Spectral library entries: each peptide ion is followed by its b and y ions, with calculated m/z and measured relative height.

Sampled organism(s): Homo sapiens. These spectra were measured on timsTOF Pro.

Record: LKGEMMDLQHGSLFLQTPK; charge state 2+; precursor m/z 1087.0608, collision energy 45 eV
m=345.213 h=73 y3
m=428.250 h=51 b4
m=473.272 h=59 y4
m=559.291 h=36 b5
m=586.356 h=100 y5
m=690.331 h=14 b6
m=733.424 h=52 y6
m=805.358 h=27 b7
m=846.508 h=16 y7
m=918.442 h=68 b8
m=990.562 h=44 y9
m=1046.501 h=67 b9
m=1127.621 h=62 y10
m=1255.679 h=40 y11
m=1368.763 h=88 y12
m=1440.697 h=29 b13

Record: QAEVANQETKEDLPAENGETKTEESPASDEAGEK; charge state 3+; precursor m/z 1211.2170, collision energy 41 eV
m=329.146 h=43 b3
m=499.251 h=98 b5
m=613.294 h=80 b6
m=735.316 h=84 y7
m=789.860 h=100 y15++
m=1004.435 h=57 y19++
m=1343.607 h=49 b12

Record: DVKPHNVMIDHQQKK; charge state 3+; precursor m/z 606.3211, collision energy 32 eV
m=289.158 h=65 b5++
m=334.696 h=100 y5++
m=346.180 h=82 b6++
m=395.714 h=75 b7++
m=440.250 h=23 b4
m=461.234 h=60 b8++
m=514.271 h=38 y8++
m=531.325 h=62 y4
m=577.309 h=64 b5
m=620.827 h=42 y10++
m=668.384 h=46 y5
m=689.356 h=11 y11++
m=737.883 h=62 y12++
m=783.411 h=22 y6
m=801.930 h=24 y13++
m=896.495 h=37 y7
m=1027.535 h=46 y8
m=1240.647 h=64 y10

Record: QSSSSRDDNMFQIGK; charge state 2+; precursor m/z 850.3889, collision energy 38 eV
m=317.218 h=100 y3
m=445.277 h=37 y4
m=592.345 h=9 y5
m=748.322 h=33 b7
m=837.429 h=22 y7
m=863.349 h=9 b8
m=1067.483 h=51 y9
m=1383.559 h=8 b12

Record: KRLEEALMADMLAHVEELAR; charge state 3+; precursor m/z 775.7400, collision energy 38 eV
m=359.240 h=24 y3
m=420.751 h=56 b7++
m=427.230 h=41 y7++
m=462.749 h=81 y8++
m=486.271 h=47 b8++
m=488.283 h=40 y4
m=519.291 h=46 y9++
m=521.789 h=59 b9++
m=527.330 h=18 b4
m=579.303 h=100 b10++
m=584.811 h=31 y10++
m=617.325 h=85 y5
m=642.324 h=35 y11++
m=644.823 h=33 b11++
m=656.373 h=41 b5
m=677.843 h=37 y12++
m=701.365 h=52 b12++
m=716.394 h=84 y6
m=727.410 h=59 b6
m=736.884 h=39 b13++
m=743.363 h=61 y13++
m=805.413 h=49 b14++
m=835.424 h=26 y15++
m=840.494 h=23 b7
m=853.453 h=77 y7
m=854.947 h=59 b15++
m=919.469 h=41 b16++
m=924.490 h=72 y8
m=971.534 h=18 b8
m=983.990 h=25 b17++
m=1021.008 h=26 y18++
m=1037.574 h=8 y9
m=1040.532 h=18 b18++
m=1042.571 h=40 b9
m=1076.050 h=29 b19++
m=1157.598 h=7 b10
m=1168.614 h=21 y10
m=1288.639 h=25 b11
m=1401.723 h=23 b12
m=1472.760 h=9 b13

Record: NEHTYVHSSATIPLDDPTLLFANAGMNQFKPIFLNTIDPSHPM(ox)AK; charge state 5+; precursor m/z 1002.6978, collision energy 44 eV
m=381.152 h=33 b3
m=392.195 h=11 y7++
m=441.199 h=77 b7++
m=449.708 h=48 y8++
m=462.238 h=74 y4
m=482.199 h=76 b4
m=484.715 h=70 b8++
m=506.250 h=64 y9++
m=528.231 h=70 b9++
m=556.774 h=24 y10++
m=563.749 h=27 b10++
m=614.273 h=61 b11++
m=645.263 h=24 b5
m=670.337 h=38 y12++
m=670.815 h=100 b12++
m=686.329 h=59 y6
m=744.331 h=77 b6
m=775.884 h=70 b14++
m=783.382 h=61 y7
m=833.397 h=52 b15++
m=881.390 h=34 b7
m=890.910 h=86 b16++
m=898.409 h=11 y8
m=968.422 h=53 b8
m=986.522 h=57 y17++
m=989.961 h=64 b18++
m=1011.493 h=12 y9
m=1046.503 h=61 b19++
m=1103.045 h=16 b20++
m=1176.579 h=56 b21++
m=1201.603 h=50 y21++
m=1226.583 h=27 y11
m=1227.539 h=31 b11
m=1294.143 h=73 y23++
m=1329.662 h=68 y24++
m=1340.623 h=52 b12
m=1403.196 h=50 y25++
m=1516.280 h=69 y27++
m=1615.330 h=57 y29++
m=1657.301 h=49 b30++

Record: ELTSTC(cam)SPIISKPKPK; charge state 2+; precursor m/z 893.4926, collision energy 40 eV
m=243.134 h=67 b2
m=244.166 h=65 y2
m=344.182 h=53 b3
m=372.261 h=71 y3
m=431.214 h=29 b4
m=469.313 h=100 y4
m=532.261 h=37 b5
m=597.408 h=72 y5
m=684.440 h=61 y6
m=779.324 h=53 b7
m=797.524 h=13 y7
m=989.461 h=69 b9
m=1007.661 h=51 y9
m=1094.693 h=49 y10
m=1102.545 h=27 b10
m=1254.724 h=15 y11
m=1355.771 h=28 y12

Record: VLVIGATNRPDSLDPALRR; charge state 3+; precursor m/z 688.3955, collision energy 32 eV
m=213.160 h=47 b2
m=306.701 h=48 y5++
m=312.228 h=6 b3
m=464.272 h=36 y8++
m=612.341 h=24 b12++
m=612.394 h=34 y5
m=705.384 h=23 y12++
m=755.908 h=14 y13++
m=791.426 h=27 y14++
m=819.937 h=19 y15++
m=876.479 h=29 y16++
m=926.013 h=100 y17++
m=927.537 h=21 y8
m=982.555 h=6 y18++

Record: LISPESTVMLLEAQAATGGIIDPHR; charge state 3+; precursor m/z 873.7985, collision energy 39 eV
m=227.175 h=19 b2
m=312.178 h=16 y2
m=314.207 h=19 b3
m=404.227 h=25 y7++
m=409.231 h=100 y3
m=411.260 h=38 b4
m=432.738 h=13 y8++
m=483.262 h=16 y9++
m=518.780 h=28 y10++
m=524.258 h=48 y4
m=540.303 h=6 b5
m=554.299 h=23 y11++
m=618.328 h=13 y12++
m=627.335 h=23 b6
m=637.342 h=42 y5
m=653.847 h=21 y13++
m=718.368 h=26 y14++
m=728.383 h=16 b7
m=750.426 h=43 y6
m=774.910 h=11 y15++
m=807.447 h=37 y7
m=831.452 h=33 y16++
m=864.469 h=41 y8
m=896.972 h=45 y17++
m=946.507 h=12 y18++
m=958.491 h=54 b9
m=965.516 h=40 y9
m=997.030 h=12 y19++
m=1036.553 h=41 y10
m=1040.546 h=42 y20++
m=1071.575 h=19 b10
m=1105.068 h=12 y21++
m=1107.591 h=16 y11
m=1153.594 h=51 y22++
m=1184.660 h=26 b11
m=1197.110 h=41 y23++
m=1223.138 h=18 b24++
m=1235.649 h=26 y12
m=1253.652 h=7 y24++
m=1435.729 h=21 y14